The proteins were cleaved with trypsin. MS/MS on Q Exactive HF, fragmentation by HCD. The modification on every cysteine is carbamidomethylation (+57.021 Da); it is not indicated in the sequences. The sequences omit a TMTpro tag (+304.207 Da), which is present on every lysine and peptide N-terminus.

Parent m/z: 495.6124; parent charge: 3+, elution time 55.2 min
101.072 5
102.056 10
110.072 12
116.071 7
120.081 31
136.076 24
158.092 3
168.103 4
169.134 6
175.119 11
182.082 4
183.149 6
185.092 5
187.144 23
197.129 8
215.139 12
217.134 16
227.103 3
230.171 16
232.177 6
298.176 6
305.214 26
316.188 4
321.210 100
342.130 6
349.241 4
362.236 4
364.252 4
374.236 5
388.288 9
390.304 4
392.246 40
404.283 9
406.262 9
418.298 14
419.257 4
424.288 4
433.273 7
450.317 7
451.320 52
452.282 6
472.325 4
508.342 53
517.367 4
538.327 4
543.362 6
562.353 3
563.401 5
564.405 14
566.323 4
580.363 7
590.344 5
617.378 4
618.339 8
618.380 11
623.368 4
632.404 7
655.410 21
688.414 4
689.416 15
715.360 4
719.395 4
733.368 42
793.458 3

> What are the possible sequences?
SPEDPFGK (prob. 99%)

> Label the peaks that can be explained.
| m/z | ion |
|---|---|
| 508.342 | y2 |
| 451.320 | y1 |
| 733.368 | b4 |
| 392.246 | b1 |
| 120.081 | Imm-F |
| 305.214 | tag ion |
| 655.410 | y3 |
| 102.056 | Imm-E |
| 618.339 | b3 |
| 342.130 | PED internal |
| 590.344 | a3 |
| 715.360 | b4-H2O |
| 364.252 | a1 |

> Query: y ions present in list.
y1, y2 and y3.